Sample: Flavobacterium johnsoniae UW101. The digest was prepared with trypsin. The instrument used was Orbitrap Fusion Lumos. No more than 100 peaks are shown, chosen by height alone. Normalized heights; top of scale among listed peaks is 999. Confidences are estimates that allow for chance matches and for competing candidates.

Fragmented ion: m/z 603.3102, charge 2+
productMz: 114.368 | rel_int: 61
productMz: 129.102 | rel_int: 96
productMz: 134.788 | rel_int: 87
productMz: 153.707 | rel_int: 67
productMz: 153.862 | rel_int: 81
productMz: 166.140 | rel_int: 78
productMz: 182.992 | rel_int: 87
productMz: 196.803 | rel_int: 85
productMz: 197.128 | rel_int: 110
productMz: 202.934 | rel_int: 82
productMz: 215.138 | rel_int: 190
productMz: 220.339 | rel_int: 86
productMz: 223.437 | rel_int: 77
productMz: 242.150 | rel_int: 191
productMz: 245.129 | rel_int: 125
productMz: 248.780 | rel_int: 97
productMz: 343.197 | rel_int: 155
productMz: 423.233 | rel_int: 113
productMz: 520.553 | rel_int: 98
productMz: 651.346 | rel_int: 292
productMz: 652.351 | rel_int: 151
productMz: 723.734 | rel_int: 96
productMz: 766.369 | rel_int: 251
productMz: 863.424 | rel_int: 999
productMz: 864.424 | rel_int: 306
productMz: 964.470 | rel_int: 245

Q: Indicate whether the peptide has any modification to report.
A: Negative.

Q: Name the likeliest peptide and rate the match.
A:
1. GAITPDVETFR (prob. 0.99)

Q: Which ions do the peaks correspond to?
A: 197.128: int. IT-H2O, 215.138: int. IT, 242.150: b3, 343.197: b4, 423.233: y3, 651.346: y5, 652.351: y5 M+1, 766.369: y6, 863.424: y7, 864.424: y7 M+1, 964.470: y8